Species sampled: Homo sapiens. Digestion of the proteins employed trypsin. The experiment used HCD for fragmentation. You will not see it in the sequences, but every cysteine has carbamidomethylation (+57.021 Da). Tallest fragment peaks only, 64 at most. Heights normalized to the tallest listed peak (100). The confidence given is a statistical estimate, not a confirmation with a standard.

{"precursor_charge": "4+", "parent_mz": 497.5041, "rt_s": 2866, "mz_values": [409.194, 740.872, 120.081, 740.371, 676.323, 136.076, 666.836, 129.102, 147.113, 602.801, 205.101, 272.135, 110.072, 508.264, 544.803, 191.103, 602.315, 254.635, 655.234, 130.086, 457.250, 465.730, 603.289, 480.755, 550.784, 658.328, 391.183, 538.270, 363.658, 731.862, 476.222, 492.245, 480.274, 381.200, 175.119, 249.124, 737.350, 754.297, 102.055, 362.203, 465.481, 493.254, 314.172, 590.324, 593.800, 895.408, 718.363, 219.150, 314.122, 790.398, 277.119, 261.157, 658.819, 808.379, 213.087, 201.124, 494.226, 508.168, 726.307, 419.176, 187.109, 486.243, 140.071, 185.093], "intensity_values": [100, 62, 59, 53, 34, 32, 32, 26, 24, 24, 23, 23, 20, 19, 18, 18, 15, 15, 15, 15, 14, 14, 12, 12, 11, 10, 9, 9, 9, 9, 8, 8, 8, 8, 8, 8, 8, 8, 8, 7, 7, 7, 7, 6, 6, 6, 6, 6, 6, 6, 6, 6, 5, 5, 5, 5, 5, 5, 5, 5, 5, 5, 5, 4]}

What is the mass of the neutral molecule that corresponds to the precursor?
1985.987 Da [(m/z − 1.00728) × 4].

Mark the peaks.
147.113 (y1), 544.803 (y8^2), 602.315 (y9^2), 666.836 (y10^2), 740.371 (y11^2), 272.135 (b2), 409.194 (b3), 205.101 (b3^2), 508.264 (b4), 254.635 (b4^2), 129.102 (y1-18), 130.086 (y1-17), 593.800 (y9-17^2), 658.328 (y10-17^2), 731.862 (y11-17^2), 391.183 (b3-18), 381.200 (a3), 249.124 (int(FE-28)), 277.119 (int(FE)), 102.055 (E immonium), 110.072 (H immonium), 120.081 (F immonium), 136.076 (Y immonium), 740.872 (y11^2 iso1)

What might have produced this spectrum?
RDHVFEDSYRELHRK (near certain, 99%)

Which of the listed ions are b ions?
b2, b3 and b4.

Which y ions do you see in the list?
y1, y8, y9, y10 and y11.

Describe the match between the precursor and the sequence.
Expected m/z 497.5028; deviation +2.7 ppm.

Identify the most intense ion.
mz=409.194; ion=b3; description=the first 3 residues (RDH), charge 1+